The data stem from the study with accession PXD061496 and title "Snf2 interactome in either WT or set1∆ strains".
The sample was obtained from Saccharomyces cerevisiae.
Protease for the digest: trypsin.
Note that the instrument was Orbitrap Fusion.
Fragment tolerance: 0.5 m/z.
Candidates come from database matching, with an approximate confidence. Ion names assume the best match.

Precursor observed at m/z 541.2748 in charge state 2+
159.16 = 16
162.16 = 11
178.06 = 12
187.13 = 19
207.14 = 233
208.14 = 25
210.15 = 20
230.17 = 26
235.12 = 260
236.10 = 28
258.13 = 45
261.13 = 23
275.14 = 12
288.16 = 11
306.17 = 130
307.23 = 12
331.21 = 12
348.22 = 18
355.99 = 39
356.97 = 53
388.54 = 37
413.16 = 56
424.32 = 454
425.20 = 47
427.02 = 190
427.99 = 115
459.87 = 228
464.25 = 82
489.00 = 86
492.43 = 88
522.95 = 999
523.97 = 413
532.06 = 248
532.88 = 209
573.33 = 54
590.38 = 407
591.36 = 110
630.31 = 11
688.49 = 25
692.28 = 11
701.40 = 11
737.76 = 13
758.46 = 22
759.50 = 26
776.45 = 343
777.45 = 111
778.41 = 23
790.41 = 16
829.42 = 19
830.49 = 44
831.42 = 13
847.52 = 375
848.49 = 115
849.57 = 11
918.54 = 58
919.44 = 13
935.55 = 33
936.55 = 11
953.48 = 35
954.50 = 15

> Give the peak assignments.
imm. W = 159.16, a(2) = 207.14, b(2) = 235.12, b(3) = 306.17, y(7) 2+ = 424.32, y(8) 2+ = 459.87, a(4) = 464.25, b(4) = 492.43, y(5)-NH3 = 573.33, y(5) = 590.38, y(5) M+1 = 591.36, y(6)-H2O = 758.46, y(6)-NH3 = 759.50, y(6) = 776.45, y(6) M+1 = 777.45, y(7)-NH3 = 830.49, y(7)-NH3 M+1 = 831.42, y(7) = 847.52, y(7) M+1 = 848.49, b(8) = 935.55, b(8) M+1 = 936.55

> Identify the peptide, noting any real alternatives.
1) YAAWSNNKK (prob. 0.99)

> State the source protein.
Transcription factor PDR1 (PDR1, P12383), residues 245 to 253.